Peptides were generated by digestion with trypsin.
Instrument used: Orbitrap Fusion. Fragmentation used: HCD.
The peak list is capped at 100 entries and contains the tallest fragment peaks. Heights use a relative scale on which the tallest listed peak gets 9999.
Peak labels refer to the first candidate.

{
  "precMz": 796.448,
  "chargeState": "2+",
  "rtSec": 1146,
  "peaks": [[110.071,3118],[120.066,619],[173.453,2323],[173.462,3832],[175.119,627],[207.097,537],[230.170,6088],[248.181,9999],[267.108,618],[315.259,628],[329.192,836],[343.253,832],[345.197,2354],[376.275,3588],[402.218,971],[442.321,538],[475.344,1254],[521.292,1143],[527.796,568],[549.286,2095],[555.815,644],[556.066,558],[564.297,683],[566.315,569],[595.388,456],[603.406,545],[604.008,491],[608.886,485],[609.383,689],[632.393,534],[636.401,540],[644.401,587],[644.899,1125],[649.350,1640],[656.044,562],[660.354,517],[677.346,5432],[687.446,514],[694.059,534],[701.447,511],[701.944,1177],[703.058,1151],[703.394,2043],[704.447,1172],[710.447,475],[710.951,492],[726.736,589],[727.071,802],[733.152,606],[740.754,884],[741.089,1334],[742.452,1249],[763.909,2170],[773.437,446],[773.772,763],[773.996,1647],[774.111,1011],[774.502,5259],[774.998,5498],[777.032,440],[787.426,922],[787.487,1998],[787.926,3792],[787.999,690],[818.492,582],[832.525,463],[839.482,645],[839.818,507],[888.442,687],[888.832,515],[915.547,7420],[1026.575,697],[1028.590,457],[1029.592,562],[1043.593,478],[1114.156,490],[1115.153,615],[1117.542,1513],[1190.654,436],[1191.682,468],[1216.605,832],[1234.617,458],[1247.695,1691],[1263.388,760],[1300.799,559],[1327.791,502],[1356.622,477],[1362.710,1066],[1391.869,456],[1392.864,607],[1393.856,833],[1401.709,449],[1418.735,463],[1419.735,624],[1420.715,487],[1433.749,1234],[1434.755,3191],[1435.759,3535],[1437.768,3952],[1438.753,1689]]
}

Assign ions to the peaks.
230.170 = intact tag | 345.197 = b1 | 376.275 = y1 | 402.218 = b2 | 475.344 = y2 | 521.292 = a3 | 549.286 = b3 | 603.406 = y3 | 649.350 = a4 | 677.346 = b4 | 704.447 = y4 | 787.926 = precursor-NH3++ | 818.492 = y5 | 888.442 = b6 | 915.547 = y6 | 1026.575 = y7-NH3 | 1043.593 = y7 | 1117.542 = b8 | 1216.605 = b9 | 1247.695 = y9

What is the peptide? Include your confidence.
(tmt)-DGFQPNTQVK(tmt) - 99%

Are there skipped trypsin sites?
There are none.